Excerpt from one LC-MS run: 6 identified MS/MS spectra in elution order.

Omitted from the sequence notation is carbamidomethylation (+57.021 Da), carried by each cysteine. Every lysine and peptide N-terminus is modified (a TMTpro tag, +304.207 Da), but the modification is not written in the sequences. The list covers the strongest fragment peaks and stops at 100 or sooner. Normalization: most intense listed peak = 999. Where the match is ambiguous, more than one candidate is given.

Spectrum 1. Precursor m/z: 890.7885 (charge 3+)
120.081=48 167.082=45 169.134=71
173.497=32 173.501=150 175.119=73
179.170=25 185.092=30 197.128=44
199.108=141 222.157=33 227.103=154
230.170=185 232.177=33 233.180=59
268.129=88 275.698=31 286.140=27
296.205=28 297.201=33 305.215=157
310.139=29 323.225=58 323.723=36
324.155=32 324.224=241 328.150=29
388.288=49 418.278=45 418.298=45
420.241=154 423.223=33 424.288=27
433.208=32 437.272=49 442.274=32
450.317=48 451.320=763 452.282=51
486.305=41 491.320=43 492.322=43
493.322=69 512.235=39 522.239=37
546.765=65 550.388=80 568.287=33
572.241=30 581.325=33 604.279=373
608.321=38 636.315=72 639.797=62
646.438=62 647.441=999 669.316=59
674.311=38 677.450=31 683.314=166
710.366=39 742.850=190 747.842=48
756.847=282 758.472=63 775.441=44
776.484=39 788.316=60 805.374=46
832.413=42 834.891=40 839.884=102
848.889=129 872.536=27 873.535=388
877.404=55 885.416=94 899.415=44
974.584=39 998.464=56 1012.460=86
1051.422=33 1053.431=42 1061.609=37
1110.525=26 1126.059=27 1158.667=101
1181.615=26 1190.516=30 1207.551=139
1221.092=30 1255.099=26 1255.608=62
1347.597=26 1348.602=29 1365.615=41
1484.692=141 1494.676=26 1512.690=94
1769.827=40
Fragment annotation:
y1 +K: 451.320
y2 +V: 550.388
y2++: 275.698
y3 +P: 647.441
y3++: 324.224
y4 +E: 776.484
y5 +P: 873.535
y5++: 437.272
y6 +T: 974.584
y7 +S: 1061.609
y8 +P: 1158.667
y18++: 1126.059
b1 +D: 420.241
b3 +SE: 636.315
b7++: 546.765
b8 +D: 1207.551
b8++: 604.279
b9++ +A: 639.797
b10 +S: 1365.615
b10++: 683.314
b11 +F: 1512.690
b11++: 756.847
b12++ +P: 805.374
b13++ +S: 848.889
b14++ +T: 899.415
b16++ +PE: 1012.460
b18++ +PV: 1110.525
y4-H2O: 758.472
b5-NH3: 832.413
b8-NH3: 1190.516
b10-H2O: 1347.597
b10-NH3: 1348.602
b10-H2O++: 674.311
b11-H2O: 1494.676
b11-H2O++: 747.842
b13-H2O++: 839.884
a3: 608.321
a11: 1484.692
int PS-H2O: 167.082
int PV-CO: 169.134
int PS: 185.092
int PV: 197.128
int TP: 199.108
int PE: 227.103
int PST-H2O: 268.129
int PST: 286.140
int TPE-H2O: 310.139
int PEP: 324.155
int TPE: 328.150
int PEPV: 423.223
int FPST: 433.208
int PSTPE: 512.235
imm F: 120.081
cleaved tag: 305.215
Proposed peptides:
1. DSEGRNEDASFPSTPEPVK - 99%
Elemental formula: C102[13C]14H182N26[15N]4O41 | Matched intensity: 72% | Bond coverage: 14 of 18 | Species: Rattus norvegicus | Precursor neutral mass: 2669.344 Da

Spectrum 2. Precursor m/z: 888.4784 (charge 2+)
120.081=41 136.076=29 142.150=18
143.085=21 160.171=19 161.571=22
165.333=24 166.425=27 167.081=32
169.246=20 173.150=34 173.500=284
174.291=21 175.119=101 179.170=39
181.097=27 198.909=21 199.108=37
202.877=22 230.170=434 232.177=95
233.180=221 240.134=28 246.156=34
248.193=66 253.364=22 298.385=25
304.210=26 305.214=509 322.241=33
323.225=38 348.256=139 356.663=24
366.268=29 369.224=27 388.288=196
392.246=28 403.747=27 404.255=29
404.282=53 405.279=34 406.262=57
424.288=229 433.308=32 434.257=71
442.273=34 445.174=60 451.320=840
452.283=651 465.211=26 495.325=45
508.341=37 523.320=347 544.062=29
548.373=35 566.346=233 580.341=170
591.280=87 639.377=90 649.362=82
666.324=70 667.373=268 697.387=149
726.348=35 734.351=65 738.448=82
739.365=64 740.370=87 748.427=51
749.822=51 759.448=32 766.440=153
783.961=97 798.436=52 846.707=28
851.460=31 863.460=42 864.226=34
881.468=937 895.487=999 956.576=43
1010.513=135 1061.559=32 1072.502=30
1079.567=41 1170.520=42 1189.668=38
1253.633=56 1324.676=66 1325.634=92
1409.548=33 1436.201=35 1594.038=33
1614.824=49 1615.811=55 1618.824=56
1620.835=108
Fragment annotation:
y1 +K: 451.320
y2 +D: 566.346
y3 +M: 697.387
y4 +T: 798.436
y5 +P: 895.487
y6 +D: 1010.513
y9 +GSV: 1253.633
y10 +A: 1324.676
b1 +F: 452.283
b2 +A: 523.320
b3 +G: 580.341
b4 +S: 667.373
b5 +V: 766.440
b6 +D: 881.468
b8 +PT: 1079.567
b10 +MD: 1325.634
y1-H2O: 433.308
b4-H2O: 649.362
b5-H2O: 748.427
b6-H2O: 863.460
b8-H2O: 1061.559
a1: 424.288
a2: 495.325
a4: 639.377
a5: 738.448
int PT-H2O: 181.097
int PT: 199.108
int DPTM: 445.174
imm F: 120.081
cleaved tag: 305.214
Proposed peptides:
1. FAGSVDPTMDK - 99%
Elemental formula: C66[13C]14H128N14[15N]4O24S | Matched intensity: 63% | Bond coverage: 10 of 10 | Species: Rattus norvegicus | Precursor neutral mass: 1774.942 Da

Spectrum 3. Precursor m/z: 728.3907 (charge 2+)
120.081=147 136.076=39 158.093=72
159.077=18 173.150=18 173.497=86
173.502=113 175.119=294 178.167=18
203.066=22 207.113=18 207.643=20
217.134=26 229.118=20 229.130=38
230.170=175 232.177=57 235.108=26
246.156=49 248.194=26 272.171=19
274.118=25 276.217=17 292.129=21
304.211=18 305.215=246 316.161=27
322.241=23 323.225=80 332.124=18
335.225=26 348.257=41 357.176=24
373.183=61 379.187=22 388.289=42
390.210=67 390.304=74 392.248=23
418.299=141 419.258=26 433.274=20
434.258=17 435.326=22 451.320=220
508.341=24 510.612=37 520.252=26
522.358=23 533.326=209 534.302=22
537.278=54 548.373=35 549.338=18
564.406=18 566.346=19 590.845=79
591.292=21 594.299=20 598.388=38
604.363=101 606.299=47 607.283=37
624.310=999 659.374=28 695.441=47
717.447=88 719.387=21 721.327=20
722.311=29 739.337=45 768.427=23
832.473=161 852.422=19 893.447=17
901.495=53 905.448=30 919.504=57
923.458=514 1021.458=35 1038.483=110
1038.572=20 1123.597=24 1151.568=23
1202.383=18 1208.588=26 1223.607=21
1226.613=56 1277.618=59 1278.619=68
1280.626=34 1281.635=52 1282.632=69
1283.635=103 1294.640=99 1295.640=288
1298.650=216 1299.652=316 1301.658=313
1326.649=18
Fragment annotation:
y1 +R: 175.119
y2 +A: 246.156
y4 +GS: 390.210
y5 +F: 537.278
y6 +S: 624.310
y7 +D: 739.337
y8 +L: 852.422
y9 +A: 923.458
y10 +D: 1038.483
b1 +L: 418.299
b2 +D: 533.326
b3 +A: 604.363
b4 +L: 717.447
b5 +D: 832.473
b6 +S: 919.504
b8 +FG: 1123.597
y1-NH3: 158.093
y2-NH3: 229.130
y3-NH3: 316.161
y4-NH3: 373.183
y5-NH3: 520.252
y6-H2O: 606.299
y6-NH3: 607.283
y7-H2O: 721.327
y7-NH3: 722.311
y9-H2O: 905.448
y10-NH3: 1021.458
b6-H2O: 901.495
a1: 390.304
p-H2O++: 719.387
int SA: 159.077
int DS: 203.066
int SF-CO: 207.113
int LD: 229.118
int SF: 235.108
int SFG-H2O: 274.118
int SFG: 292.129
imm F: 120.081
cleaved tag: 305.215
Proposed peptides:
1. LDALDSFGSAR - 99%
Elemental formula: C57[13C]7H103N15[15N]2O21 | Matched intensity: 54% | Bond coverage: 10 of 10 | Species: Rattus norvegicus | Precursor neutral mass: 1454.767 Da

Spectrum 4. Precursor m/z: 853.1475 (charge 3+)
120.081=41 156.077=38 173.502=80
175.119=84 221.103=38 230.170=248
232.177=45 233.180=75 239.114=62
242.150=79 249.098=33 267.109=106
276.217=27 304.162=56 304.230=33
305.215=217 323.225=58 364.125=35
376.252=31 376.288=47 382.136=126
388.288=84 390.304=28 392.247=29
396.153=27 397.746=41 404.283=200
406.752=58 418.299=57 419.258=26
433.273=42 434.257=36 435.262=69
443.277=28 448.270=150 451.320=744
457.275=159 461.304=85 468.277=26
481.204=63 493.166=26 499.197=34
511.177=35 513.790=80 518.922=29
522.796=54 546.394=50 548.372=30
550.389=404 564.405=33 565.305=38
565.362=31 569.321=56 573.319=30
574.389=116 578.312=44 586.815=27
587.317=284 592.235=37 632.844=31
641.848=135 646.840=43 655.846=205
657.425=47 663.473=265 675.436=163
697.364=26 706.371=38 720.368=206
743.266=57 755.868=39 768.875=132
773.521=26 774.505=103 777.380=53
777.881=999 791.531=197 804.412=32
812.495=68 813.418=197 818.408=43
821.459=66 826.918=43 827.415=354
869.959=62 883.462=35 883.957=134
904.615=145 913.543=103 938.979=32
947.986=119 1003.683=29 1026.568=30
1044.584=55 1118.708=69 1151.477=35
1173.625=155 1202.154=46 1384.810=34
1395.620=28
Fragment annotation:
y1 +K: 451.320
y2 +V: 550.389
y3 +I: 663.473
y4 +Q: 791.531
y5 +I: 904.615
y6 +V: 1003.683
y7 +D: 1118.708
y9 +HE: 1384.810
b1 +V: 404.283
b2 +G: 461.304
b3 +L: 574.389
b4 +T: 675.436
b5 +H: 812.495
b5++: 406.752
b6 +T: 913.543
b6++: 457.275
b7 +M: 1044.584
b7++: 522.796
b8 +E: 1173.625
b8++: 587.317
b9++ +H: 655.846
b10++ +E: 720.368
b11++ +D: 777.881
b12++ +V: 827.415
b13++ +I: 883.957
b14++ +Q: 947.986
y4-H2O: 773.521
y4-NH3: 774.505
b4-H2O: 657.425
b5-H2O++: 397.746
b6-H2O++: 448.270
b7-H2O: 1026.568
b7-H2O++: 513.790
b8-H2O++: 578.312
b9-H2O++: 646.840
b11-H2O++: 768.875
b12-H2O++: 818.408
b14-H2O++: 938.979
a1: 376.288
a3: 546.394
int TH-H2O: 221.103
int TH: 239.114
int IQ: 242.150
int EH-H2O: 249.098
int EH: 267.109
int HED-H2O: 364.125
int HED: 382.136
int EHE: 396.153
int HEDV: 481.204
int HTME: 499.197
int EHED: 511.177
cleaved tag: 305.215
Proposed peptides:
1. VGLTHTMEHEDVIQIVK - 99%
Elemental formula: C101[13C]14H191N25[15N]4O33S | Matched intensity: 74% | Bond coverage: 16 of 16 | Species: Rattus norvegicus | Precursor neutral mass: 2556.421 Da

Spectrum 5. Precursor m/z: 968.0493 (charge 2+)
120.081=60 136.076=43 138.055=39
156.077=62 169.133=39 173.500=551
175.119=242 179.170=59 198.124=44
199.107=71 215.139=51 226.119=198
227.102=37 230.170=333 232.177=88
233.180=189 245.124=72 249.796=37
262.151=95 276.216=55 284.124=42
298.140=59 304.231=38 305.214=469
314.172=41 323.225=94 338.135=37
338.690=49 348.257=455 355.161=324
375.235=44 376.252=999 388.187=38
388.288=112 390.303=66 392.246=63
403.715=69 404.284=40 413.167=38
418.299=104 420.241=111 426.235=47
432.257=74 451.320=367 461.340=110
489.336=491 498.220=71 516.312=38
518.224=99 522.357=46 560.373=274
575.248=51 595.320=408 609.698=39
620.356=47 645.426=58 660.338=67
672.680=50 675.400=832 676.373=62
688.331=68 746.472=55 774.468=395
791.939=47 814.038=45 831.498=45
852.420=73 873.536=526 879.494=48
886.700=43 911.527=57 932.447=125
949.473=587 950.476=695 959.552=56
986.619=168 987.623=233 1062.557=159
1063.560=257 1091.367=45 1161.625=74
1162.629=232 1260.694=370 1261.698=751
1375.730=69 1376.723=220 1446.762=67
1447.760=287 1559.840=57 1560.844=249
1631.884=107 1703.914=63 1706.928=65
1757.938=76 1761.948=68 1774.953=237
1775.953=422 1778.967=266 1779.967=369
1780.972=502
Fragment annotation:
y1 +R: 175.119
y2 +S: 262.151
y3 +I: 375.235
y4 +G: 432.257
y5 +Y: 595.320
y7 +QE: 852.420
y8 +P: 949.473
y9 +I: 1062.557
y10 +V: 1161.625
y11 +V: 1260.694
y12 +D: 1375.730
y13 +A: 1446.762
y14 +L: 1559.840
b1 +A: 376.252
b2 +L: 489.336
b3 +A: 560.373
b4 +D: 675.400
b5 +V: 774.468
b6 +V: 873.536
b7 +I: 986.619
y2-NH3: 245.124
y8-NH3: 932.447
a1: 348.257
a2: 461.340
a5: 746.472
int PQ-CO: 198.124
int PQ: 226.119
int DVV: 314.172
int PQE: 355.161
int PQEY: 518.224
int PQEYG: 575.248
int PQEYGI: 688.331
imm Y: 136.076
cleaved tag: 305.214
y8 M+1: 950.476
Proposed peptides:
1. ALADVVIPQEYGISR - 99%
Elemental formula: C81[13C]7H144N20[15N]2O26 | Matched intensity: 52% | Bond coverage: 13 of 14 | Species: Rattus norvegicus | Precursor neutral mass: 1934.084 Da

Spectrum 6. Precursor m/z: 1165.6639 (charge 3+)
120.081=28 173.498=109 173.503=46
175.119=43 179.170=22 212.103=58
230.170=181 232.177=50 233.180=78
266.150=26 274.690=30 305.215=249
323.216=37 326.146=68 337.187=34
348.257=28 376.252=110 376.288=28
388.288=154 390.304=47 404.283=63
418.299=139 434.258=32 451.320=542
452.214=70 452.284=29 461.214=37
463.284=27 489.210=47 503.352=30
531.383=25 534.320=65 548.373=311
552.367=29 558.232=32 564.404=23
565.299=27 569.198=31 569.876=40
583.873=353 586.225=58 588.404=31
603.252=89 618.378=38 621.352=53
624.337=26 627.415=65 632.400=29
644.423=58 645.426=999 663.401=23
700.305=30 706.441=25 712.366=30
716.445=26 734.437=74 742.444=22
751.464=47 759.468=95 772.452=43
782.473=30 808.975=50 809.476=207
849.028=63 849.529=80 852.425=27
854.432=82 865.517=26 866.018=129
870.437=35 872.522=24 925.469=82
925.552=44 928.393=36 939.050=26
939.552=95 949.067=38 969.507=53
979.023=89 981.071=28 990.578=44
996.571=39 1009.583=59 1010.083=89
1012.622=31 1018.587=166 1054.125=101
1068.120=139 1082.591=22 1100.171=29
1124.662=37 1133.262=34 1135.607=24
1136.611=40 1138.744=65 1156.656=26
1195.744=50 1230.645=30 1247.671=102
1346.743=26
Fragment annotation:
y1 +K: 451.320
y2 +P: 548.373
y2++: 274.690
y3 +P: 645.426
y3++: 323.216
y4 +N: 759.468
y8: 1247.671
y8++: 624.337
b1 +A: 376.252
b2 +S: 463.284
b3 +A: 534.320
b4 +S: 621.352
b5 +L: 734.437
b6++ +K: 583.873
b7++ +P: 632.400
b9++ +PA: 716.445
b11++ +AD: 809.476
b12++ +L: 866.018
b13++ +F: 939.552
b15++ +TG: 1018.587
b16++ +V: 1068.120
b17++ +L: 1124.662
y3-H2O: 627.415
y4-NH3: 742.444
y8-NH3: 1230.645
b14-H2O++: 981.071
b15-H2O++: 1009.583
b15-NH3++: 1010.083
a1: 348.257
a5: 706.441
int PN: 212.103
int PPA: 266.150
int PNN: 326.146
int PPAA: 337.187
int PPAAD: 452.214
int PNNY: 489.210
int PPAADL: 565.299
int PNNYN: 603.252
int PNNYNP: 700.305
imm F: 120.081
cleaved tag: 305.215
Proposed peptides:
1. ASASLKPPAADLFTGVLPNNYNPPK - 99%
Elemental formula: C142[13C]21H259N33[15N]6O44 | Matched intensity: 62% | Bond coverage: 18 of 24 | Species: Rattus norvegicus | Precursor neutral mass: 3493.970 Da

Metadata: The sample analysed here came from Rattus norvegicus. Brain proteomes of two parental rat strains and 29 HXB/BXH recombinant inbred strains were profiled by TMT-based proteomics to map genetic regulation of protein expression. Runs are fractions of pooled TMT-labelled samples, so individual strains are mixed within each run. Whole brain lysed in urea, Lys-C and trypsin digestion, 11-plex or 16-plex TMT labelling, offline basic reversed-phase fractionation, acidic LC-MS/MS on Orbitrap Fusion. The proteins had been digested by trypsin. Instrument used: Orbitrap Fusion. Fragmentation used: HCD.